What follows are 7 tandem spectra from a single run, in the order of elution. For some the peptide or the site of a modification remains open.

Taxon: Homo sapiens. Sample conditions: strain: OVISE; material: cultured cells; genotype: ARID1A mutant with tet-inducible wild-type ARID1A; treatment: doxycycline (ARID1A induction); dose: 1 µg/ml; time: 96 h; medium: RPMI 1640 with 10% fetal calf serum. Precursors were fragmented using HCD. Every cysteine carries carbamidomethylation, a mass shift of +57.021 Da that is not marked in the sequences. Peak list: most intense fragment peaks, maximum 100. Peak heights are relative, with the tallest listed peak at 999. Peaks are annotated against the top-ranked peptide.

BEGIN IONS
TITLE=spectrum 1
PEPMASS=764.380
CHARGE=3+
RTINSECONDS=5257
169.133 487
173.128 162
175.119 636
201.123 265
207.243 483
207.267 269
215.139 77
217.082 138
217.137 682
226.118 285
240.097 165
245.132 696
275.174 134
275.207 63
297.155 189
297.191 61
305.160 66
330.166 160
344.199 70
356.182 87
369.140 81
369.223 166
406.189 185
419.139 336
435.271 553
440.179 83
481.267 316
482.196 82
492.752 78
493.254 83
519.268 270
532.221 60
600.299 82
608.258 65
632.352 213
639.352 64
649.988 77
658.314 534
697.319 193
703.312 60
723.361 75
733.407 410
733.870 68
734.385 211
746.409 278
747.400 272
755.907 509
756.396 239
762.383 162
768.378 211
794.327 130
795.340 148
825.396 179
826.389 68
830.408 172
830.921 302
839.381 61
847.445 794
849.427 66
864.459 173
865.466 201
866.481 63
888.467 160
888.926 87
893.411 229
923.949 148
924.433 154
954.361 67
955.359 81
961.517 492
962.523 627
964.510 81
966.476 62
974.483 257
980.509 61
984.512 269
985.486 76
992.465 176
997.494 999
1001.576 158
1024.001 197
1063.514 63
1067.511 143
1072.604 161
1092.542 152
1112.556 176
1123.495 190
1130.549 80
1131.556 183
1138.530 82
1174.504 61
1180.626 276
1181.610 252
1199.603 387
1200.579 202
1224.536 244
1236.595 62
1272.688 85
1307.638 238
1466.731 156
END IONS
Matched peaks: 175.119 = y1+, 406.189 = y3+, 519.268 = y4+, 632.352 = y5+, 733.407 = y6+, 847.445 = y7+, 984.512 = y8+, 492.752 = y8++, 1112.556 = y10+, 1199.603 = y11+, 600.299 = y11++, 1466.731 = y14+, 733.870 = y14++, 762.383 = y15++, 830.921 = y16++, 923.949 = y18++, 974.483 = y19++, 649.988 = y19+++, 1024.001 = y20++, 245.132 = b2+, 344.199 = b3+, 768.378 = b7+, 825.396 = b8+, 1092.542 = b11+, 1236.595 = b13+, 1307.638 = b14+, 830.408 = b17++, 966.476 = y8-H2O+, 217.137 = a2+, 226.118 = internal GPA, 493.254 = y8++ M+1
Best candidate: LMVTADHGPAVSGAHNTIICAR
Estimated probability: 99%
Modified residues: only the fixed ones
Chemical formula: C96H159N31O30S2
Stretches of unproven order: L1-M2, A5-D6, P9-V11, C20-A21

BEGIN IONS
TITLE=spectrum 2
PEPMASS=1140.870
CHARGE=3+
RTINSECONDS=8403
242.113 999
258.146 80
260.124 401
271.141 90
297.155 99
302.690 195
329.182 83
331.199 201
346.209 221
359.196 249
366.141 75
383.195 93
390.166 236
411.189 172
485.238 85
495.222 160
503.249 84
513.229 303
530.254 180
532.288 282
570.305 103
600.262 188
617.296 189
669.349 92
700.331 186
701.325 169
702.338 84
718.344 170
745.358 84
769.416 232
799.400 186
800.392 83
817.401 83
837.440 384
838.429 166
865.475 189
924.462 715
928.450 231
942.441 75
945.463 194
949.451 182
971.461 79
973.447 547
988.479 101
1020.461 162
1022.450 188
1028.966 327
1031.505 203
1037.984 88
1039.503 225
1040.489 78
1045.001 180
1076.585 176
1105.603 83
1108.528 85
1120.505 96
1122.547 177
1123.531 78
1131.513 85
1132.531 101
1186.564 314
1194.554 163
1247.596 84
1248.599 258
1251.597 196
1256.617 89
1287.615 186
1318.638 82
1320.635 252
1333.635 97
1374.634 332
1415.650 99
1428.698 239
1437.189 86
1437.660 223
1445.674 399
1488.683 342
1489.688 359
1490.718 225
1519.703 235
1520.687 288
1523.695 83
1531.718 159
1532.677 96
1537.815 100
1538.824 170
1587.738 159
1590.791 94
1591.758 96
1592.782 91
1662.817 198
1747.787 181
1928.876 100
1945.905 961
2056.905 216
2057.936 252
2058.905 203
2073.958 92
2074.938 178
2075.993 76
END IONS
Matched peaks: 346.209 = y3+, 532.288 = y4+, 669.349 = y5+, 837.440 = y7+, 924.462 = y8+, 1039.503 = y9+, 1186.564 = y10+, 1287.615 = y11+, 1374.634 = y12+, 1488.683 = y13+, 1587.738 = y14+, 1747.787 = y15+, 1945.905 = y17+, 973.447 = y17++, 2073.958 = y18+, 1194.554 = y21++, 1445.674 = y25++, 260.124 = b3+, 359.196 = b4+, 530.254 = b6+, 1247.596 = b12+, 258.146 = y2-NH3+, 329.182 = y3-NH3+, 1928.876 = y17-NH3+, 2056.905 = y18-NH3+, 1028.966 = y18-NH3++, 1437.189 = y25-NH3++, 242.113 = b3-H2O+, 513.229 = b6-NH3+, 331.199 = a4+, 271.141 = internal VGN, 390.166 = internal PEY, 503.249 = internal PEYL, 617.296 = internal PEYLN, 718.344 = internal PEYLNT, 1248.599 = b12+ M+1, 1489.688 = y13+ M+1
Best candidate: STAVGNPEYLNTVQPTCVNSTFDSPAHWAQK picked at isotope +1
Estimated probability: 85%
Modified residues: only the fixed ones
Chemical formula: C149H223N41O50S
Stretches of unproven order: S1-A3, G5-N6, P7-L10, N11-T12, P15-T16, P25-A26, A29-K31

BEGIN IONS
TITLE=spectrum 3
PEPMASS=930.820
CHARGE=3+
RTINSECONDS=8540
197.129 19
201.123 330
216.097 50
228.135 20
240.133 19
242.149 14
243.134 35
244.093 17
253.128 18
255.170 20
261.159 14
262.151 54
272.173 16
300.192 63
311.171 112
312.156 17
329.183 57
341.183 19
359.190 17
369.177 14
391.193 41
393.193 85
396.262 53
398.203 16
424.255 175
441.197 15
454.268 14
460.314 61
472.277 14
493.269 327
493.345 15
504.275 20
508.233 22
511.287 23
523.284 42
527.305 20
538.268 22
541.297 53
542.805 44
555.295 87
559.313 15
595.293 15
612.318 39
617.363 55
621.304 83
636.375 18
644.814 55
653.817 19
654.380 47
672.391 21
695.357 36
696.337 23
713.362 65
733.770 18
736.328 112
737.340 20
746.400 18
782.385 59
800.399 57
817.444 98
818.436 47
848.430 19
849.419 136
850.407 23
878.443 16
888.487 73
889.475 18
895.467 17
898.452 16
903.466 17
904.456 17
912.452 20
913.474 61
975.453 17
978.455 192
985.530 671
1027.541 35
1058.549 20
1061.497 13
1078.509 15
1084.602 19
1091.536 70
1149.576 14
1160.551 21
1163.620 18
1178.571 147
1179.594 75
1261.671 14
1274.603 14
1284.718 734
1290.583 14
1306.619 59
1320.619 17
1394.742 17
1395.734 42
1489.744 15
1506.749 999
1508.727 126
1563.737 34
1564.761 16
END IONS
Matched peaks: 393.193 = y3+, 621.304 = y5+, 736.328 = y6+, 849.419 = y7+, 978.455 = y8+, 1091.536 = y9+, 1178.571 = y10+, 1306.619 = y11+, 653.817 = y11++, 1506.749 = y13+, 1160.551 = y10-H2O+, 644.814 = y11-H2O++, 311.171 = internal TVQ-H2O, 329.183 = internal TVQ
Best candidate: [Acetyl]-AAETTLTELRRTVQSLEIDLDSMR
Estimated probability: 90%
Modified residues: acetylation on the N-terminus
Chemical formula: C116H200N34O43S
Stretches of unproven order: A1-R11, T12-V13, L20-D21, S22-R24

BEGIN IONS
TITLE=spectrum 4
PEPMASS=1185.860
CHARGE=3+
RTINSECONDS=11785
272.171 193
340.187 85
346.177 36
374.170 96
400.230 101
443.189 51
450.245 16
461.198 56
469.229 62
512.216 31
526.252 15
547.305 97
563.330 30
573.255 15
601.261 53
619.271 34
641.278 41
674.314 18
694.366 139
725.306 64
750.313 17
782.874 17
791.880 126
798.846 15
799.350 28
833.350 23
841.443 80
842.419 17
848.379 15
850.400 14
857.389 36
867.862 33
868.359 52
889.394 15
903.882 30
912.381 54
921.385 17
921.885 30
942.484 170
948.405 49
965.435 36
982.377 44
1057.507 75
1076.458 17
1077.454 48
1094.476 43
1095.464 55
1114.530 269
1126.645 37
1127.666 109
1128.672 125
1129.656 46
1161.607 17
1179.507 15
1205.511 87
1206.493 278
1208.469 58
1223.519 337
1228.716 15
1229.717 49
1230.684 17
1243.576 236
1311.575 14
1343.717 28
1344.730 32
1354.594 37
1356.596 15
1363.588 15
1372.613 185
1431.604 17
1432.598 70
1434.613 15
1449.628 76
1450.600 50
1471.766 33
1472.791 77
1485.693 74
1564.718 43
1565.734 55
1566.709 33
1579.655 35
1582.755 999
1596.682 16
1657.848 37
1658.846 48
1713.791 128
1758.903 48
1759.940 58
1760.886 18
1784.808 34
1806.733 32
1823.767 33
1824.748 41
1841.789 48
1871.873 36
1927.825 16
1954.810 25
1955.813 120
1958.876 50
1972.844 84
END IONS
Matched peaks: 272.171 = y2+, 400.230 = y3+, 547.305 = y4+, 694.366 = y5+, 841.443 = y6+, 942.484 = y7+, 1057.507 = y8+, 1114.530 = y9+, 1243.576 = y10+, 1372.613 = y11+, 1485.693 = y12+, 1582.755 = y13+, 791.880 = y13++, 1713.791 = y14+, 857.389 = y14++, 1784.808 = y15+, 1871.873 = y16+, 1958.876 = y17+, 450.245 = b4+, 563.330 = b5+, 850.400 = b8+, 965.435 = b9+, 1094.476 = b10+, 1223.519 = b11+, 1449.628 = b13+, 725.306 = b13++, 1596.682 = b14+, 798.846 = b14++, 1841.789 = b17+, 921.385 = b17++, 1972.844 = b18+, 1354.594 = y11-H2O+, 1565.734 = y13-NH3+, 782.874 = y13-H2O++, 948.405 = b9-NH3+, 1076.458 = b10-H2O+, 1077.454 = b10-NH3+, 1205.511 = b11-H2O+, 1206.493 = b11-NH3+, 1431.604 = b13-H2O+, 1432.598 = b13-NH3+, 1579.655 = b14-NH3+, 833.350 = b15-H2O++, 1823.767 = b17-H2O+, 1824.748 = b17-NH3+, 912.381 = b17-H2O++, 1954.810 = b18-H2O+, 1955.813 = b18-NH3+, 1179.507 = precursor-H2O+++, 340.187 = internal PLE, 374.170 = internal PEF, 469.229 = internal PLEE, 526.252 = internal PLEEG, 619.271 = internal PEFSSA, 641.278 = internal PLEEGD, 799.350 = b14++ M+1, 921.885 = b17++ M+1
Best candidate: QIAHLGDDDEEPEFSSAMPLEEGDTFFFQPR picked at isotope +1
Estimated probability: 90%
Modified residues: none
Chemical formula: C157H224N38O55S
Stretches of unproven order: Q1-H4, G6-D8, P12-E13, P30-R31

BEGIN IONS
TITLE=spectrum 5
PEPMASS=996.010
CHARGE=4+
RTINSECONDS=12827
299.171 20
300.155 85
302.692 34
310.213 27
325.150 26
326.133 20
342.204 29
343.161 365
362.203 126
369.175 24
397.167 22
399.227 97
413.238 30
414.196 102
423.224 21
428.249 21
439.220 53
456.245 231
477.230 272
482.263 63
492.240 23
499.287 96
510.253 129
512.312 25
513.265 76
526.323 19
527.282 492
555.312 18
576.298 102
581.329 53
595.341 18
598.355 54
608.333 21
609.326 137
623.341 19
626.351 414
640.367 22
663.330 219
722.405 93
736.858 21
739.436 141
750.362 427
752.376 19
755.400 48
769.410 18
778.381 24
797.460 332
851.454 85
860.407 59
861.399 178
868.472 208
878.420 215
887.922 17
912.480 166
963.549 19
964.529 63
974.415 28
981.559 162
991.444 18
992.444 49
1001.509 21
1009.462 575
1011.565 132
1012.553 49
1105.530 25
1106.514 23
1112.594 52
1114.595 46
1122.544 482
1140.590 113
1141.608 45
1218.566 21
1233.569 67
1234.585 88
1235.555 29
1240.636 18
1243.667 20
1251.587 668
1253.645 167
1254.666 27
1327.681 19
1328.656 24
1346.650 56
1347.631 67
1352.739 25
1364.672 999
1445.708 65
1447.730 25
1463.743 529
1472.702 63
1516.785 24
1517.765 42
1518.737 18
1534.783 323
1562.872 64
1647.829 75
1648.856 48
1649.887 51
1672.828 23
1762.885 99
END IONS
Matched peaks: 362.203 = y3+, 477.230 = y4+, 576.298 = y5+, 663.330 = y6+, 750.362 = y7+, 878.420 = y8+, 1009.462 = y9+, 1122.544 = y10+, 1251.587 = y11+, 1364.672 = y12+, 1463.743 = y13+, 1534.783 = y14+, 1762.885 = y16+, 860.407 = y8-H2O+, 861.399 = y8-NH3+, 991.444 = y9-H2O+, 1233.569 = y11-H2O+, 1346.650 = y12-H2O+, 325.150 = a2+, 1327.681 = precursor+++, 300.155 = internal DLA, 342.204 = internal LDL, 343.161 = internal NLD, 413.238 = internal LDLA, 456.245 = internal NLDL
Best candidate: [Acetyl]-YFYSLFSETINTELLKNLDLAVLELMQSSVDNTK
Estimated probability: 90%
Modified residues: acetylation on the N-terminus
Chemical formula: C180H282N40O59S
Stretches of unproven order: Y1-L18, D19-L20, N32-K34

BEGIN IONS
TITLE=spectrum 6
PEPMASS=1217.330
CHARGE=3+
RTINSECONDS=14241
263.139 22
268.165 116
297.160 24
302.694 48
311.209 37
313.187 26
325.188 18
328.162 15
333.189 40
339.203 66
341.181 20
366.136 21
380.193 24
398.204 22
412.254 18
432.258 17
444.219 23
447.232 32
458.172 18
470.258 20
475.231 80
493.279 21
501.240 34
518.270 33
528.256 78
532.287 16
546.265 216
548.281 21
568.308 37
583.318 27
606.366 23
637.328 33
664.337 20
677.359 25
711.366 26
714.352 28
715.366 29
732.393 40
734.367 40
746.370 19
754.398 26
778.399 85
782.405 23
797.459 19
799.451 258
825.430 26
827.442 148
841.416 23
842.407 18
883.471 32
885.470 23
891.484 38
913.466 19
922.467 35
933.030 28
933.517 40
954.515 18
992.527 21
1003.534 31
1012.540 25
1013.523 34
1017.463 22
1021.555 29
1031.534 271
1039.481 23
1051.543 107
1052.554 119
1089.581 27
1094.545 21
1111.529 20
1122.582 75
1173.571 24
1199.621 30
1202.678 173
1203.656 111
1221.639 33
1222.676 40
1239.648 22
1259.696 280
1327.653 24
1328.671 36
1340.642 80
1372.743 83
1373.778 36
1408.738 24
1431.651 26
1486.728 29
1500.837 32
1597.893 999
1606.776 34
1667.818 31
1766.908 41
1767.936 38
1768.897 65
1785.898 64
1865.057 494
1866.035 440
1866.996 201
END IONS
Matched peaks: 333.189 = y3+, 432.258 = y4+, 677.359 = y7+, 778.399 = y8+, 891.484 = y9+, 1202.678 = y12+, 1259.696 = y13+, 1500.837 = y16+, 1597.893 = y17+, 799.451 = y17++, 1865.057 = y20+, 933.030 = y20++, 328.162 = b5+, 475.231 = b6+, 546.265 = b7+, 714.352 = b9+, 827.442 = b10+, 1031.534 = b12+, 1328.671 = b15+, 1486.728 = b17+, 528.256 = b7-H2O+, 1013.523 = b12-H2O+, 1768.897 = b20-NH3+, 518.270 = a7+, 1003.534 = a12+, 268.165 = internal VPA, 325.188 = internal AVPG, 339.203 = internal PAIG, 493.279 = internal PAVPGA
Best candidate: AGAAGFAPAIGFPQ[Deamidated]ATGLSVPAVPGALGPLTITSSAVTGR
Estimated probability: 75%
Alternatives: AGAAGFAPAIGFPQATGLSVPAVPGALGPLTITSSAVTGR picked at isotope +1 15%
Deamidation and a 13C precursor both add about 1 Da.

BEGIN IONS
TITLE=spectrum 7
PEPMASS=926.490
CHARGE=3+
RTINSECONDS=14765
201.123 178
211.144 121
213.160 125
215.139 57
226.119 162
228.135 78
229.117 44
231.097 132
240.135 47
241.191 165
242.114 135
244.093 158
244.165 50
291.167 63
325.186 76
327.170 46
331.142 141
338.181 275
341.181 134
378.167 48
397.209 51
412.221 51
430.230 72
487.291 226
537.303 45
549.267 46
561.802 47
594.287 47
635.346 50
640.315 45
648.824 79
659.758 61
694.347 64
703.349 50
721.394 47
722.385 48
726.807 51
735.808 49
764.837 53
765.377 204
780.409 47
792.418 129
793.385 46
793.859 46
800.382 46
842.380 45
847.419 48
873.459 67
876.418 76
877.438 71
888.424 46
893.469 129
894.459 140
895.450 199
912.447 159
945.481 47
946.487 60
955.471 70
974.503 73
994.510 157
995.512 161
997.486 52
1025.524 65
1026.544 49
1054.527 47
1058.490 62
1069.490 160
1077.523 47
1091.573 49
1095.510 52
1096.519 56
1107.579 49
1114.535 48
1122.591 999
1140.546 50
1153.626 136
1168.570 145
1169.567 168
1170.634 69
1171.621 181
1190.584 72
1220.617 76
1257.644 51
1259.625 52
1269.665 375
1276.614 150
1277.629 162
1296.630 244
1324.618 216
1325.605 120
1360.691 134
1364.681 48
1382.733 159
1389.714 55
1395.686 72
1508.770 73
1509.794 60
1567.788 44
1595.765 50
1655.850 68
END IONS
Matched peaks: 338.181 = y2+, 694.347 = y5+, 765.377 = y6+, 912.447 = y7+, 1025.524 = y8+, 1122.591 = y9+, 561.802 = y9++, 1269.665 = y10+, 635.346 = y10++, 1382.733 = y11+, 201.123 = b2+, 842.380 = b8+, 955.471 = b9+, 1069.490 = b11+, 1168.570 = b12+, 1296.630 = b13+, 648.824 = b13++, 1395.686 = b14+, 1508.770 = b15+, 1655.850 = b16+, 1220.617 = b23++, 549.267 = y4-NH3+, 894.459 = y7-H2O+, 640.315 = b13-NH3++, 228.135 = internal IGG, 1169.567 = b12+ M+1
Best candidate: SIQSAMHSIGGVQVLFPLFAQLDYR
Estimated probability: 99%
Modified residues: none
Chemical formula: C127H197N33O35S
Stretches of unproven order: S1-I2, Q3-S8, Q21-D23, Y24-R25